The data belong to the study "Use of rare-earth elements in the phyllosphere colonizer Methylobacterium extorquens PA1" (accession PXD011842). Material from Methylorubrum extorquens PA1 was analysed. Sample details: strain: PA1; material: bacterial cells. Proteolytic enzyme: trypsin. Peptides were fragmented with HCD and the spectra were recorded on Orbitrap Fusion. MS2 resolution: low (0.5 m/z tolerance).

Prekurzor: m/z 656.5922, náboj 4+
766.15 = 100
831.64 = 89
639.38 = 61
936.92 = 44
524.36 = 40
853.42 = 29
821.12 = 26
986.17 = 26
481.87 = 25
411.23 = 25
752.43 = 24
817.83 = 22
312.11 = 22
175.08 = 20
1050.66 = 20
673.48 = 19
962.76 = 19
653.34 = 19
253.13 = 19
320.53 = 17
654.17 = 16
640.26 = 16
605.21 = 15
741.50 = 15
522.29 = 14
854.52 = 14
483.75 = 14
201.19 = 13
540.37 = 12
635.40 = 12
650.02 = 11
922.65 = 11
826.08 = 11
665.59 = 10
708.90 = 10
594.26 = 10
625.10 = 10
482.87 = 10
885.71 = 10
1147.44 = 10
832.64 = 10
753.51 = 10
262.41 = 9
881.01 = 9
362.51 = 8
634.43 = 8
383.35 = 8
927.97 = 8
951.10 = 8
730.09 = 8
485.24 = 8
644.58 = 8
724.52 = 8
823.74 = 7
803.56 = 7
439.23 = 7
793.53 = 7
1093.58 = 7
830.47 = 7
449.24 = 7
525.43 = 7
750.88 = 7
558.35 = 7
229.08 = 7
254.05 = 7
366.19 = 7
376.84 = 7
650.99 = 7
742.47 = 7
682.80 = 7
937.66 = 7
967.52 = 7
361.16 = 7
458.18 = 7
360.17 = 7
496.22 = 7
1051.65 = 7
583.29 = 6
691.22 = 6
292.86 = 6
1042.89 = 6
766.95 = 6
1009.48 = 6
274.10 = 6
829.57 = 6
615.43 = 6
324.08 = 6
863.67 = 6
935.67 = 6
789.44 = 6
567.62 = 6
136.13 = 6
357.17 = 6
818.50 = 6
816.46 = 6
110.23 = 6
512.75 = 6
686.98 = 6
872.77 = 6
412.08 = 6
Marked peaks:
ion	m/z
y1	175.08
y2	312.11
y3	411.23
y4	524.36
y5	639.38
y6	752.43
y8++	481.87
y11++	673.48
y12++	730.09
y17++	986.17
b2	253.13
b3	439.23
b4	540.37
b5	653.34
b7	853.42
b8++	483.75
b10++	583.29
b13++	766.15
b14++	831.64
b16++	936.92
b18++	1050.66
b4-H2O	522.29
b5-H2O	635.40
y3 isotope	412.08
y4 isotope	525.43
y5 isotope	640.26
y6 isotope	753.51
b7 isotope	854.52
Candidate peptides: {"HDWTLAEIQAIHDMPLLDLVHR": "firm, 99%"}
Elemental formula: C118H183N33O33S
Calculated monoisotopic mass: 2622.3377 Da
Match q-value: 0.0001
Source protein: Biotin synthase (bioB, A9W8M8)
Taxon: Methylorubrum extorquens
Precursor neutral mass: 2622.340 Da